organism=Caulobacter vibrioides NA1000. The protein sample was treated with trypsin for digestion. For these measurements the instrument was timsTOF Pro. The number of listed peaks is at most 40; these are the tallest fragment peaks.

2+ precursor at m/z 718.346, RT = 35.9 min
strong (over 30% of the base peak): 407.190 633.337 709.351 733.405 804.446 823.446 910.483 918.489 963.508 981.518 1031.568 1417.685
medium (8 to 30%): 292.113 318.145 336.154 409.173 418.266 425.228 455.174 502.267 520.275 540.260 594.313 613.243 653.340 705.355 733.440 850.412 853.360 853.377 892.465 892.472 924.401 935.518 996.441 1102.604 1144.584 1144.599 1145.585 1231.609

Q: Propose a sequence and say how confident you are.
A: ALMHSLGLSAYSGE (secure, 99%)

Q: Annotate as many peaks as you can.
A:
b10: 981.518
b8: 823.446
b10-H2O: 963.508
b9: 910.483
p-H2O²⁺: 709.351
b6: 653.340
y6: 613.243
b9-H2O: 892.472
b11 isotope: 1145.585
b11: 1144.584
y4: 455.174
b12: 1231.609
b5: 540.260
y3: 292.113
internal SAYS: 409.173

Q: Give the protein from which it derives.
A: Division plane positioning ATPase MipZ (mipZ, A0A0H3CA70), residues 259 to 272.